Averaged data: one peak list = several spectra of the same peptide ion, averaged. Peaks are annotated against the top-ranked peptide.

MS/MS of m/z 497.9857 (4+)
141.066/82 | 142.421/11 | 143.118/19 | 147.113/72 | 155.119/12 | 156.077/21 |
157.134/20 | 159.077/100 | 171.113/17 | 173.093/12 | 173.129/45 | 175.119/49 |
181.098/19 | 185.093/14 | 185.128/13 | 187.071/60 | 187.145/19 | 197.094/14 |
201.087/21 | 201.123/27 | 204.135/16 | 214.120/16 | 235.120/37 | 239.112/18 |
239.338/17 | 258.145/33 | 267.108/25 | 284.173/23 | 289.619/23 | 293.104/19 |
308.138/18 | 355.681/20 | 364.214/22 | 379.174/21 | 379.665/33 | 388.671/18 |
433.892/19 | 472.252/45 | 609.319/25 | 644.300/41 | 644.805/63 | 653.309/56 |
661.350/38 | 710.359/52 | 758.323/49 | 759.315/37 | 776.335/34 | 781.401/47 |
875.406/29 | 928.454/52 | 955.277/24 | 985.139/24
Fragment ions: [(147.113, "y1"), (159.077, "a2"), (187.071, "b2"), (284.173, "y2"), (355.681, "y6^2"), (472.252, "y4"), (609.319, "y5"), (710.359, "y6"), (781.401, "y7"), (928.454, "y8")]
Sequences that fit: {"GEPGDHNGPTVFATHSTHK": "fairly confident"}
Modified residues: none | Formula: C85H125N27O29 | Monoisotopic mass: 1987.9137 Da | Explained intensity: 30% | Protein match: Biodegradative arginine decarboxylase (adiA, P28629) | Residues whose order the peaks leave open: G1-E2, P3-V11, S16-T17

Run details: In terms of species, the sample is from Escherichia coli. Fragmented by HCD.